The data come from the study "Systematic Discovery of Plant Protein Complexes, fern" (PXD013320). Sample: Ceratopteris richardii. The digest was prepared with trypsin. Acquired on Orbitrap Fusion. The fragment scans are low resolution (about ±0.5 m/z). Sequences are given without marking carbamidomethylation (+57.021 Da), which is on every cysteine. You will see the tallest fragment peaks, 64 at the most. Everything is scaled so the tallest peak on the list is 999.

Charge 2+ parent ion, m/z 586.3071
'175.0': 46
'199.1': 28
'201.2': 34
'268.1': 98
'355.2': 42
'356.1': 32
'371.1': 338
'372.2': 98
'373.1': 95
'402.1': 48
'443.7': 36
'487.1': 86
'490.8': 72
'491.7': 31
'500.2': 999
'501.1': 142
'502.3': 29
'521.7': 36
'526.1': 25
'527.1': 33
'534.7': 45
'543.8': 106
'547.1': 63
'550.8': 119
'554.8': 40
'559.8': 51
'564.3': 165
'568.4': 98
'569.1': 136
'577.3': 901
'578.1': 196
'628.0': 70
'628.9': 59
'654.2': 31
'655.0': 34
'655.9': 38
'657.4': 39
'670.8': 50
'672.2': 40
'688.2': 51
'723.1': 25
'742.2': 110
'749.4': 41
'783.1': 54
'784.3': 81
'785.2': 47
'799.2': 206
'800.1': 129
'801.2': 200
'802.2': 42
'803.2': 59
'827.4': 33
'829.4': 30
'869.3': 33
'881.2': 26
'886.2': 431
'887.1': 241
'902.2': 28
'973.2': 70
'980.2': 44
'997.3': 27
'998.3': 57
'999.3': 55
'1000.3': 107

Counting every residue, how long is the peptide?
It contains 11 residues.

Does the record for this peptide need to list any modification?
None.

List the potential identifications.
ATLSGNQEPVR 99%

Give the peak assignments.
y(1)+	175.0
b(3)-H2O+	268.1
y(3)+	371.1
y(3)+ 13C	372.2
y(4)+ or y(9)++	500.2
b(6)-H2O+	526.1
b(6)-NH3+	527.1
b(6)+	543.8
y(10)++	550.8
precursor-H2O++	577.3
y(5)+	628.0
b(7)-H2O+	654.2
b(7)-NH3+	655.0
b(7)+	672.2
y(6)+	742.2
b(8)-H2O+	783.1
b(8)-NH3+	784.3
b(8)-NH3+ 13C	785.2
y(7)+	799.2
y(7)+ 13C	800.1
b(8)+	801.2
b(8)+ 13C	802.2
y(8)-NH3+	869.3
b(9)-NH3+	881.2
y(8)+	886.2
y(8)+ 13C	887.1
b(10)-NH3+	980.2
b(10)+	997.3